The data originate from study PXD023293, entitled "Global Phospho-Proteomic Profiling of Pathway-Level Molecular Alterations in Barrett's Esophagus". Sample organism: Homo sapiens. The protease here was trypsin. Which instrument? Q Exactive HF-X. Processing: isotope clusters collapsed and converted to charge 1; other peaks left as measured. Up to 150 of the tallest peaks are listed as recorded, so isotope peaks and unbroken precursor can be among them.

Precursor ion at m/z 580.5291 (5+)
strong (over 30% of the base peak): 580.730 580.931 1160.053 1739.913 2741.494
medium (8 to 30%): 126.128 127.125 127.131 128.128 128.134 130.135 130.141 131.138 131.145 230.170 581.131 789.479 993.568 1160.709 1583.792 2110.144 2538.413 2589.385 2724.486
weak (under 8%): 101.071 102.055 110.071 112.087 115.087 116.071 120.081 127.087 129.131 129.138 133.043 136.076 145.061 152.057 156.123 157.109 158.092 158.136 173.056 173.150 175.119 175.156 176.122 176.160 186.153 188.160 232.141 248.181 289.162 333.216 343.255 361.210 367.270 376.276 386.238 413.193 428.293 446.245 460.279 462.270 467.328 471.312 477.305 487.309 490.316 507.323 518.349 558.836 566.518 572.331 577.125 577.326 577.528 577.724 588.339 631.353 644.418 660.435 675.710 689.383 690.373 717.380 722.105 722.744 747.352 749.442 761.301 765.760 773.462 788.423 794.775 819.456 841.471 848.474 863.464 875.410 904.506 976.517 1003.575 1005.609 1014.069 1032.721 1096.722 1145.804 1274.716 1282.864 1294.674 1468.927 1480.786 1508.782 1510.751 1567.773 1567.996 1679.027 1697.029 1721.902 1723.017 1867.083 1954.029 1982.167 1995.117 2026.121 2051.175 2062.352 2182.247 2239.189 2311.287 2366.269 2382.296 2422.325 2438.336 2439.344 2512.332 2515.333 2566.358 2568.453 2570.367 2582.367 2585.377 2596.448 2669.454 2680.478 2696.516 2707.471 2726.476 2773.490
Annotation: imm Q (101.071) | imm E (102.055) | imm R-NH3 (112.087) | reporter (126.128) | reporter (127.125) | reporter (127.131) | reporter (128.128) | reporter (128.134) | reporter (129.131) | reporter (129.138) | reporter (130.135) | reporter (130.141) | reporter (131.138) | reporter (131.145) | imm Y (136.076) | y(1)-H2O (157.109) | y(1)-NH3 (158.092) | y(1) (175.119) | y(1)+i (176.122) | whole tag (230.170) | a(1) (333.216) | b(1) (361.210) | y(4)-H2O^2 (386.238) | b(2) (460.279) | prec-NH3^5 (577.125) | prec-NH3^5+i (577.326) | prec-NH3^5+2i (577.528) | prec-NH3^5+3i (577.724) | b(3) (588.339) | y(3) (660.435) | a(4) (689.383) | b(4) (717.380) | b(5) (788.423) | y(4) (789.479) | y(5) (904.506) | b(7) (1274.716) | y(10) (1982.167) | b(11) (1995.117) | b(12) (2110.144) | y(12) (2182.247) | b(13) (2239.189) | y(13) (2311.287) | y(14)-NH3 (2422.325) | y(14) (2439.344) | y(15) (2538.413) | a(14) (2568.453) | b(14) (2596.448) | a(15) (2696.516) | b(15)-NH3 (2707.471) | b(15) (2724.486)
Peptide: (tmt)-MVQEAEK(tmt)YK(tmt)AEDEK(tmt)QR 0.99
Mods: a TMT 6/10/11-plex tag on the N-terminus, a TMT 6/10/11-plex tag on K7, a TMT 6/10/11-plex tag on K9 and a TMT 6/10/11-plex tag on K14; Explained intensity: 32%; Backbone bonds with an ion: 12 of 15; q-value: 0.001; Source protein: Heat shock cognate 71 kDa protein (HSPA8, P11142); Residues: 518-533; Taxon: Homo sapiens; Precursor neutral mass: 2897.609 Da; Residues whose order the peaks leave open: Y8-E11